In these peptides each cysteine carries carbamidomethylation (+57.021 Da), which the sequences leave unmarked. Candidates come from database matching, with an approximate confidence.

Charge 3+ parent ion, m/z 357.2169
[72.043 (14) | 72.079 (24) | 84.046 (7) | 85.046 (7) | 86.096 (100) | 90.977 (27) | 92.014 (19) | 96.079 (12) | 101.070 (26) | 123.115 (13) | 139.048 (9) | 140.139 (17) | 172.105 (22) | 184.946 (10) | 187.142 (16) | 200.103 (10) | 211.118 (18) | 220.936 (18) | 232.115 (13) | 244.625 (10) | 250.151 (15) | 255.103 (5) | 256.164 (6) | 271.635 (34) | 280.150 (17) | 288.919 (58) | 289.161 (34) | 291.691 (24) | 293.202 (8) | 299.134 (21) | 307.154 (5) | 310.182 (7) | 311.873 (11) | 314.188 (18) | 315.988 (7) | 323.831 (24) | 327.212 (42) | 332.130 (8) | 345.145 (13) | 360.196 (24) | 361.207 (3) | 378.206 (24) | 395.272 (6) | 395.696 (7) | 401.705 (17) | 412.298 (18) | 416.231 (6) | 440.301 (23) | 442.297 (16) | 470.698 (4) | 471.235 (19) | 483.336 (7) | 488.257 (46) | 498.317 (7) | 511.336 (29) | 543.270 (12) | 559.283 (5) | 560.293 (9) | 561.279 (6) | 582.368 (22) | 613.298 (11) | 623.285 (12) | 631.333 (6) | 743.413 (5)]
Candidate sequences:
1) RAVIAAQANR - 0.90
PTMs: none
Calculated monoisotopic mass: 1068.6152 Da
Bonds covered: 6 of 9
Protein: Large ribosomal subunit protein uL4 (rpl4LP, I3R7Q8)
Position in protein: 33-42
Order not shown by the fragments: R1-V3, N9-R10
Explained peaks: 86.096 = imm(L/I) | 488.257 = y4 | 327.212 = b3 | 271.635 = y5-NH3^2+ | 289.161 = y2 | 511.336 = b5 | 101.070 = imm(Q) | 72.079 = imm(V) | 360.196 = y3 | 291.691 = b6^2+ | 440.301 = b4 | 582.368 = b6 | 471.235 = y4-NH3 | 211.118 = b2-NH3 | 412.298 = a4 | 280.150 = y5^2+ | 613.298 = y6-NH3 | 200.103 = AQ internal | 310.182 = b3-NH3 | 483.336 = a5 | 256.164 = IAA internal | 743.413 = y7 | 307.154 = y6-NH3^2+

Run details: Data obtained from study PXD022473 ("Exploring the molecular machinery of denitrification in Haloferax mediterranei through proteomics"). Sample: Haloferax mediterranei ATCC 33500. The digest was prepared with trypsin. Fragment ions were generated by CID.